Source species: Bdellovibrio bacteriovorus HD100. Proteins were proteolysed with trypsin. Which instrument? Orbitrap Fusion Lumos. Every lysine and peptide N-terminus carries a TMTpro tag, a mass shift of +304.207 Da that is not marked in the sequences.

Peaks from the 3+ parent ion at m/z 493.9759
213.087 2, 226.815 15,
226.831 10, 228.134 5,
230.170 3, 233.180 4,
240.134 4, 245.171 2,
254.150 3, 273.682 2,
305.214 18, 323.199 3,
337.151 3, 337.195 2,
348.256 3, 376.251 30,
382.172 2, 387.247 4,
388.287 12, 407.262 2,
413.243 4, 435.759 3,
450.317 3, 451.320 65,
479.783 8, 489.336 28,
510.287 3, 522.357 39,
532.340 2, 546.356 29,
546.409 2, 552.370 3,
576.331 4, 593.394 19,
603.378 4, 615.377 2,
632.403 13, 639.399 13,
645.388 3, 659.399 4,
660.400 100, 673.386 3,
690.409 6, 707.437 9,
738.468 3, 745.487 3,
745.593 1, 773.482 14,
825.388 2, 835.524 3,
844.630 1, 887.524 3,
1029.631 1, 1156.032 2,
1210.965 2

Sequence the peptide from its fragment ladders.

The precursor sits at m/z 493.9759 with charge 3+, so the neutral mass is 1478.906 Da.

y series, read from the C-terminus, beginning at water plus a proton (19.018):
y1 451.320: +432.302 = K(+304.21)
y2 522.357: +71.037 = A
y3 593.394: +71.037 = A
y4 707.437: +114.043 = N
From the final y ion to the full peptide (MH+): 772.48 = a gap, not read here

b ladder, read from the N-terminal end, beginning with a proton (1.007):
b1 376.251: +375.244 = A with the terminal +304.21
b2 489.336: +113.085 = L/I
b3 546.356: +57.020 = G
b4 660.400: +114.044 = N
b5 773.482: +113.082 = L/I
b6 887.524: +114.042 = N
Beyond the last b ion, up to the whole peptide (MH+, less water): 574.38 = a gap, not read here

The matched sequence, ALGNLNAAK, has a theoretical mass of 1478.907 Da. The ladders do not distinguish L from I.

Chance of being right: 99%
Marked peaks:
ion	m/z
internal NL	228.134
cleaved tag	305.214
a1	348.256
b1	376.251
y1	451.320
b2	489.336
y2	522.357
b3	546.356
y3	593.394
a4	632.403
b4	660.400
y4-NH3	690.409
y4	707.437
a5	745.487
b5	773.482
b6	887.524